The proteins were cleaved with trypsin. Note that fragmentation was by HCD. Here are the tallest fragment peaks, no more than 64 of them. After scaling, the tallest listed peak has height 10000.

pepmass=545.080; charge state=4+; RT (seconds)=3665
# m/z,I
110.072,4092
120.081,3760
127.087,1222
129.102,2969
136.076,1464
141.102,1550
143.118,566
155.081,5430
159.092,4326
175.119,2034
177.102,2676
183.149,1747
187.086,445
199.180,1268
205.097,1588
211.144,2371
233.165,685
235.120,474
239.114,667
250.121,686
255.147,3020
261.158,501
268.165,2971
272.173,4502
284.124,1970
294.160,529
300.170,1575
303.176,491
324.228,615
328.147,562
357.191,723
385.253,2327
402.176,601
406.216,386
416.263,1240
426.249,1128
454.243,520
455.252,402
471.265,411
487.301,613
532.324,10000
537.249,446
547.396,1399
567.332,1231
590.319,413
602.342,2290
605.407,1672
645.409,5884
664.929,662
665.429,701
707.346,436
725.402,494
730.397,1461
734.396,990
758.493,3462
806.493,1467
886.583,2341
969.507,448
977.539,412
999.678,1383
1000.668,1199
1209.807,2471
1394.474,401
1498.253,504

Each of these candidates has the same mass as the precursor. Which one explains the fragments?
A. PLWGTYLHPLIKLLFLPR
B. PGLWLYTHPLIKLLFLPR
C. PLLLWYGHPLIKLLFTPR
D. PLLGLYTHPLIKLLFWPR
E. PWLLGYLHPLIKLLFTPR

Choice B (PGLWLYTHPLIKLLFLPR). b and y ions that find a matching peak: 12 for A, 15 for B, 4 for C, 5 for D and 4 for E.

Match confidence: 0.99
Assigned peaks: 532.324 is y4 | 645.409 is y5 | 155.081 is b2 | 272.173 is y2 | 159.092 is Imm-W | 110.072 is Imm-H | 120.081 is Imm-F | 758.493 is y6 | 255.147 is y2-NH3 | 268.165 is b3 | 1209.807 is y10 | 211.144 is PL internal | 886.583 is y7 | 385.253 is y3 | 175.119 is y1 | 183.149 is PL-CO internal | 605.407 is y10^2+ | 300.170 is LW internal | 136.076 is Imm-Y | 730.397 is b6 | 999.678 is y8 | 567.332 is b5 | 127.087 is a2 | 426.249 is a4 | 357.191 is GLW internal | 665.429 is y11-NH3^2+ | 233.165 is LF-CO internal | 239.114 is TH internal | 324.228 is PLI internal | 402.176 is YTH internal | 454.243 is b4 | 261.158 is LF internal | 235.120 is HP internal